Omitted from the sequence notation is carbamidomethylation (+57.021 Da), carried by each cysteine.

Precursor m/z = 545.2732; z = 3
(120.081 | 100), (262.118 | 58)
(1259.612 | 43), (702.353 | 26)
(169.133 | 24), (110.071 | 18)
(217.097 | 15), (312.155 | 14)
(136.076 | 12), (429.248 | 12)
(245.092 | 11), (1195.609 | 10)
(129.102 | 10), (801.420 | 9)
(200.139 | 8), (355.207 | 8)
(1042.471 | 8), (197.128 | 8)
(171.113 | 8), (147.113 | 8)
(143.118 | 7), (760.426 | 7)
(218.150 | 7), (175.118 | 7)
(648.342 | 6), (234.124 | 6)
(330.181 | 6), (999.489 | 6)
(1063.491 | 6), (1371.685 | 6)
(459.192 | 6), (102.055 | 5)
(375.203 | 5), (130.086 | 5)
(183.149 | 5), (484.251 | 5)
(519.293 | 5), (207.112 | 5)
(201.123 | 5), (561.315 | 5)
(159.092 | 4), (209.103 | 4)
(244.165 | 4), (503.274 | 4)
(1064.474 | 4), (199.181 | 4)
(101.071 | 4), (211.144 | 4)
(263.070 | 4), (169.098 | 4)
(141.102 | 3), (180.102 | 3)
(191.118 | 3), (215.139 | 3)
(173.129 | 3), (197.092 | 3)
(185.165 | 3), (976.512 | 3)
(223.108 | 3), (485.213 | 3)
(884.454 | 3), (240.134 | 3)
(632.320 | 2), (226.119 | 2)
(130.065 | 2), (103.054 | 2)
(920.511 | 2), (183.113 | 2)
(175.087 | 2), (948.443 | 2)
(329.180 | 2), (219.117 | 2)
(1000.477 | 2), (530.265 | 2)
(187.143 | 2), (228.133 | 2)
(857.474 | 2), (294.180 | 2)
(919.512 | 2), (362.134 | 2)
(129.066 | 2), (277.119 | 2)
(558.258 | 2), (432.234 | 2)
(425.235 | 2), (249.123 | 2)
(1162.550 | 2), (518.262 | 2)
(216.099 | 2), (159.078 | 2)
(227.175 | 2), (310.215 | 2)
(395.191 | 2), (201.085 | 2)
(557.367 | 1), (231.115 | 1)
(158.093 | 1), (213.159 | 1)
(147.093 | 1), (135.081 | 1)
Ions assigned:
y1+ +K	147.113
y2+ +A	218.150
y3+ +H	355.207
y4+ +E	484.251
y6+ +AF	702.353
y7+ +V	801.420
y8+ +M(+15.99)	948.443
y9+ +D	1063.491
y10+ +V	1162.550
y11+ +P	1259.612
b2+ +FN	262.118
b3+ +L	375.203
y1-H2O+	129.102
y1-NH3+	130.086
y2-H2O+	200.139
y2-NH3+	201.123
y9-CH4SO+	999.489
y11-CH4SO+	1195.609
b2-NH3+	245.092
a2+	234.124
int(VA-CO)	143.118
int(PV-CO)	169.133
int(VA)	171.113
int(LP-CO)	183.149
int(PV)	197.128
int(HA)	209.103
int(LP)	211.144
int(NL)	228.133
int(FE-CO)	249.123
int(DM(+15.99))	263.070
int(FE)	277.119
int(LPV)	310.215
int(PVD)	312.155
int(PVDM(+15.99))	459.192
int(AFEH)	485.213
int(PVDM(+15.99)V)	558.258
immonium E	102.055
immonium H	110.071
immonium F	120.081
Best hit: FNLPVDM(+15.99)VAFEHAK (99%)
PTMs: oxidation on M7
Error: +0.5 ppm
Intensity explained: 68%
Cleavages seen: 11 of 13
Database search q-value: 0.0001
Observed mass: 1632.798 Da
Order not fixed by the main ion series: F1-N2, A9-F10

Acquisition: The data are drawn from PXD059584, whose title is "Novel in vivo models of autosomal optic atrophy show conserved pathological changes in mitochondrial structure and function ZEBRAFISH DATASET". The sample comes from Danio rerio. Sample details: material: larval heads. Peptides were produced with trypsin as the protease. Which instrument? Q Exactive. Fragments with a clear isotope pattern were recalculated as singly charged ions.